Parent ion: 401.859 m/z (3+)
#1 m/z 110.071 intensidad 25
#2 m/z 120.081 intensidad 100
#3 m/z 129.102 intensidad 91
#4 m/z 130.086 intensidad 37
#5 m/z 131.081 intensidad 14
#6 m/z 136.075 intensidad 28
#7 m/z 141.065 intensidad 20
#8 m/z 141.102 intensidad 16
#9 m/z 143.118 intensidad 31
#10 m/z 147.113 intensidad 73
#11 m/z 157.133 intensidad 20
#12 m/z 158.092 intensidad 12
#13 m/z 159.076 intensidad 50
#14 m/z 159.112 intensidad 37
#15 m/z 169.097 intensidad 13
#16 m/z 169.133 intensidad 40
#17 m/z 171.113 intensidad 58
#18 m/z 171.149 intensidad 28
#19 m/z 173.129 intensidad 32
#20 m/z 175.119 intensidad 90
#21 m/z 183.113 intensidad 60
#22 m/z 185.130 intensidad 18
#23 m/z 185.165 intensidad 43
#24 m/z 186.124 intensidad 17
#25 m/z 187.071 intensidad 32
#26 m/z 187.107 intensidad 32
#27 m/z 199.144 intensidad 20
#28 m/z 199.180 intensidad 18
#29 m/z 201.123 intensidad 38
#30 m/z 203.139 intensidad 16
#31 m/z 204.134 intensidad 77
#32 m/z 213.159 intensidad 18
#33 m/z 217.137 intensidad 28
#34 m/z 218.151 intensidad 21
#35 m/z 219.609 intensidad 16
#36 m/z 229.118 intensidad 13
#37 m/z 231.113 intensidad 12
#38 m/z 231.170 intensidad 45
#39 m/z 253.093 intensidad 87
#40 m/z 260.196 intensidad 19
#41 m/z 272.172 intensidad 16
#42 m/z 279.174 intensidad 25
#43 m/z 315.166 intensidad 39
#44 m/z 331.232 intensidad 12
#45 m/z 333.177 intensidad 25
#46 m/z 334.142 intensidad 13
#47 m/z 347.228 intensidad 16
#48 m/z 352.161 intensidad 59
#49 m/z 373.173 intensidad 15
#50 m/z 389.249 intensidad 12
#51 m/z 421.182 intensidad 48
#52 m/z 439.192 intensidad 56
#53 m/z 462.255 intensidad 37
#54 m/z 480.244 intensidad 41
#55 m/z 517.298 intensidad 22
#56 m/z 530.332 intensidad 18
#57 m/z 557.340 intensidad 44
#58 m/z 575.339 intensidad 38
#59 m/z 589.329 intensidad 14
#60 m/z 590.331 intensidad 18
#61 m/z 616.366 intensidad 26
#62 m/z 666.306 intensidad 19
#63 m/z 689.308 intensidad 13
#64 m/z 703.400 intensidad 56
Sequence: DHVSVGEFEGK, 99%
Chemical formula: C52H78N14O19
Calculated monoisotopic mass: 1202.5568 Da
Share of listed intensity explained: 40%
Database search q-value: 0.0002
Residues the ladder does not order: D1-H2, G6-E7
What each peak is: 147.113 = y1 | 204.134 = y2 | 333.177 = y3 | 480.244 = y4 | 666.306 = y6 | 253.093 = b2 | 352.161 = b3 | 439.192 = b4 | 129.102 = y1-H2O | 130.086 = y1-NH3 | 186.124 = y2-H2O | 187.107 = y2-NH3 | 315.166 = y3-H2O | 421.182 = b4-H2O | 334.142 = internal GEF | 373.173 = internal SVGE | 110.071 = imm. H | 120.081 = imm. F

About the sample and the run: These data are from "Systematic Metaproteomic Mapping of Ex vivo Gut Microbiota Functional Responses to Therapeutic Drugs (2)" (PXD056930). Conditions of this sample: organism: human gut metagenome; material: feces (ex vivo cultured gut microbiota). Proteolysis was carried out with trypsin. Fragmentation was carried out by HCD, with Orbitrap Exploris 480 as the instrument.